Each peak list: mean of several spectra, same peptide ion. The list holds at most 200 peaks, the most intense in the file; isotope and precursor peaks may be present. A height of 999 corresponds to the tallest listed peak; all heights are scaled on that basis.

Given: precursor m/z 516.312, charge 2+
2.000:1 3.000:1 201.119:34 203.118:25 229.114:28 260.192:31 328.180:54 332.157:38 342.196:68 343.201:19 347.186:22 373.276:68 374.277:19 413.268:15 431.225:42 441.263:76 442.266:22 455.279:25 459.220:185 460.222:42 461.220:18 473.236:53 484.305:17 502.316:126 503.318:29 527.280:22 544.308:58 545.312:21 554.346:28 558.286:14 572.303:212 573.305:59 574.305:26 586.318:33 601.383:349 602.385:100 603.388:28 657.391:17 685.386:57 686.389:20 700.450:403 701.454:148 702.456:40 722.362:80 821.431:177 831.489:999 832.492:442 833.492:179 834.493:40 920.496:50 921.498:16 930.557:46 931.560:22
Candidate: TVMVVELIK 0.99
Modified residues: none
Elemental formula: C47H86N10O13S
Theoretical neutral mass: 1030.6097 Da
Explained intensity: 79%
Stretches of unproven order: I8-K9
Interpreted peaks: {"831.49": "y7", "832.49": "y7 13C", "700.45": "y6", "601.38": "y5", "459.22": "MVVE internal", "833.49": "y7 13C2", "701.45": "y6 13C", "502.32": "y4", "602.39": "y5 13C", "441.26": "VVEL internal", "342.20": "VEL internal", "373.28": "y3", "328.18": "VVE internal", "930.56": "y8", "460.22": "MVVE internal 13C", "431.23": "b4", "702.46": "y6 13C2", "834.49": "y7 13C3", "332.16": "b3", "201.12": "b2", "260.19": "y2", "503.32": "y4 13C", "229.11": "VE internal", "603.39": "y5 13C2", "455.28": "VELI internal", "442.27": "VVEL internal 13C", "931.56": "y8 13C", "374.28": "y3 13C", "343.20": "VEL internal 13C", "461.22": "MVVE internal 13C2", "484.31": "y4-H2O"}

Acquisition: The specimen is from Zea mays. Fragment ions were generated by CID.